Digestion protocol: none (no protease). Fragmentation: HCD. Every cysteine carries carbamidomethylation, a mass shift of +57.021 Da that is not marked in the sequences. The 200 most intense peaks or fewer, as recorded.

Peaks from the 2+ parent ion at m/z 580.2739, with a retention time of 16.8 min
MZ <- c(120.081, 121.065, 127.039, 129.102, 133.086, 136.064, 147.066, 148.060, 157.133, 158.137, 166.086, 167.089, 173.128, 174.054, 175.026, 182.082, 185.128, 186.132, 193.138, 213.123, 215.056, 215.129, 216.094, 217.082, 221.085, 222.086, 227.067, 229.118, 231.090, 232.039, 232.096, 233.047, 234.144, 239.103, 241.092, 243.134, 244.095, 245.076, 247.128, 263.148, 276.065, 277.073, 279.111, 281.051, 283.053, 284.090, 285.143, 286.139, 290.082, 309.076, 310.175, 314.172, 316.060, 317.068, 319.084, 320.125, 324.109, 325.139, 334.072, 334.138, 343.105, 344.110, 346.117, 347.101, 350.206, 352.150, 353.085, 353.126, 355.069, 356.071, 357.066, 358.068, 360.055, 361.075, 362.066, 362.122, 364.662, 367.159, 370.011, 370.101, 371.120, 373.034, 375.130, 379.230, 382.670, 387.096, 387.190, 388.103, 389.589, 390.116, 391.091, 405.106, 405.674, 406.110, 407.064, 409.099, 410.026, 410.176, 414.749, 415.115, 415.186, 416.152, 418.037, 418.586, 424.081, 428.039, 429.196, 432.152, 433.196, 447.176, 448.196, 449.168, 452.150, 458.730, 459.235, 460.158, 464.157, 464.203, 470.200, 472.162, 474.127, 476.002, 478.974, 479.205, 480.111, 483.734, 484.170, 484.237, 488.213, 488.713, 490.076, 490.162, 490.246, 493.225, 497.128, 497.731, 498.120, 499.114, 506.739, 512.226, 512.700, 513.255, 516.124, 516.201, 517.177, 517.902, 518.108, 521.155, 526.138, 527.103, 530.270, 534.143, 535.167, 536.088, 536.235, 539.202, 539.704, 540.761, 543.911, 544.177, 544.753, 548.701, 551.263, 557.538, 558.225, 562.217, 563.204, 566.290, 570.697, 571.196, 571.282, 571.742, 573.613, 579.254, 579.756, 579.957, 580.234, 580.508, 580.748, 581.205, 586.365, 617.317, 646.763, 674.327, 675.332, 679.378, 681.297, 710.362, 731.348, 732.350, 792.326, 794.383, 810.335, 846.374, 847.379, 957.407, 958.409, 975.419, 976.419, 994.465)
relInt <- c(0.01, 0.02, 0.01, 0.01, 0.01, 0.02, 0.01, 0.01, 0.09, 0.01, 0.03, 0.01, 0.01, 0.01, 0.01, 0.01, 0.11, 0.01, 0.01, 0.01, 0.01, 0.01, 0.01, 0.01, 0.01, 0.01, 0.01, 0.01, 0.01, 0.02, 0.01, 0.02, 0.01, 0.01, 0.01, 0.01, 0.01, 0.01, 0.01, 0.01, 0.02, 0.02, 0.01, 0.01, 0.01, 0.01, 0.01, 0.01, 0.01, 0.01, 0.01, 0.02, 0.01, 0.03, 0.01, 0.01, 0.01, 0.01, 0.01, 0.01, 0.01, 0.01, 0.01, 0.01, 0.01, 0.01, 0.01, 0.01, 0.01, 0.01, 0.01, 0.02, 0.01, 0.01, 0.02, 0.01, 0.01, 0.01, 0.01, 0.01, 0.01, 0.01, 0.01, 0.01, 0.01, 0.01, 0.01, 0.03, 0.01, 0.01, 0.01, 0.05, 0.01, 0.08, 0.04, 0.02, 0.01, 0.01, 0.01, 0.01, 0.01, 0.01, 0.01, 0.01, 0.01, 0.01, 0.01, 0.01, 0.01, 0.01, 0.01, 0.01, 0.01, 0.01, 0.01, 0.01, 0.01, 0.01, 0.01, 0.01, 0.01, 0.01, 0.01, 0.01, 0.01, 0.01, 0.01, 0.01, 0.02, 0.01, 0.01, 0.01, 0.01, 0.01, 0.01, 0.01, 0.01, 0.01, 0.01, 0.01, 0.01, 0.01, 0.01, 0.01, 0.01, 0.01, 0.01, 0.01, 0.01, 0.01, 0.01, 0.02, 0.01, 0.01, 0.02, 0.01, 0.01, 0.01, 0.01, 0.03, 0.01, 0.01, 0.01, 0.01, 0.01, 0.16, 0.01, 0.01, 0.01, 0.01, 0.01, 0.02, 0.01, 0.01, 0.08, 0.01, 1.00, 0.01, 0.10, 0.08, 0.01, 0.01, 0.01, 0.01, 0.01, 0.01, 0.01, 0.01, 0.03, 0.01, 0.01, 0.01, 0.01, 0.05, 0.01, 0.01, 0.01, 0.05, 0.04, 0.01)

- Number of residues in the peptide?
  Length: 12 residues.

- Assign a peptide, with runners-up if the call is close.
  ALEDGGSAHGVF, 99%

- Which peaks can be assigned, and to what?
  imm(F): 120.081
a2: 157.133
a2 isotope: 158.137
y1: 166.086
y1 isotope: 167.089
b2: 185.128
b2 isotope: 186.132
b3: 314.172
int(LEDG): 415.186
b4: 429.196
b10(2+): 448.196
y4: 459.235
y10-18(2+): 479.205
y10(2+): 488.213
y10(2+) isotope: 488.713
b11(2+): 497.731
y5: 530.270
y11(2+): 544.753
y7: 674.327
y8: 731.348
y8 isotope: 732.350
y9: 846.374
y9 isotope: 847.379
y10-18: 957.407
y10-18 isotope: 958.409
y10: 975.419
y10 isotope: 976.419
b11: 994.465

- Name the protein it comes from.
  Lysosomal alpha-glucosidase (GAA, P10253), residues 300 to 311.